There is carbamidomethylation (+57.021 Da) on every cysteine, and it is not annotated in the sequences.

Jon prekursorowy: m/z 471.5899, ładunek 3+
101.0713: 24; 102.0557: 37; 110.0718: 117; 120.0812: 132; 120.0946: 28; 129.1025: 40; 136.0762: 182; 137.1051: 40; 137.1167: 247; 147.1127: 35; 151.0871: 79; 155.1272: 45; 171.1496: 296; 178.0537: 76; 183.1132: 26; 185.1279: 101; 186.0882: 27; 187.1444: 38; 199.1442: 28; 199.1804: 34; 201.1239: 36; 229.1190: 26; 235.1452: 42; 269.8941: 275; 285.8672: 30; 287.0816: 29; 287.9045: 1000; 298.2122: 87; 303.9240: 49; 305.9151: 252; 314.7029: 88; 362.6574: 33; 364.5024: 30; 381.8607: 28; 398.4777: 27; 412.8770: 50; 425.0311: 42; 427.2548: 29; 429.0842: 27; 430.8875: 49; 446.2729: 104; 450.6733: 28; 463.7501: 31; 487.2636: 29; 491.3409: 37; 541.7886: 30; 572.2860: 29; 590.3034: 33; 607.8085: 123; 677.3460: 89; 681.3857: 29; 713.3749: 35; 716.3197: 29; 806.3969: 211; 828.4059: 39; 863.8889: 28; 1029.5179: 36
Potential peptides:
1) VVANSK(+8.01)ESYELR(+10.01)	0.99
Molecular formula: C48[13C]12H99N11[15N]6O21
Theoretical neutral mass: 1411.7426 Da
Mass error: +3.7 ppm
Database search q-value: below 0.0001
Protein match: Large ribosomal subunit protein eL22 (RPL22, P35268)
Location: 102-113
Ions assigned:
102.06  imm(E)
136.08  imm(Y)
171.15  a2
185.13  y1
199.14  b2
298.21  y2
381.86  y9³⁺
427.25  y3
572.29  y9²⁺
607.81  y10²⁺
677.35  y5
806.40  y6
1029.52  y8

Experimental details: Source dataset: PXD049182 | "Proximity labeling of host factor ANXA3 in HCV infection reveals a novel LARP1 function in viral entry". Recorded for this sample: organism: Homo sapiens; hepatitis C virus; strain: Huh7.5; material: cell lysate streptavidin pull-down; extract: biotinylated proteins, streptavidin enrichment, in-gel trypsin digest. Proteolytic enzyme: trypsin. Mass spectrometer: Q Exactive. Fragmentation method: HCD.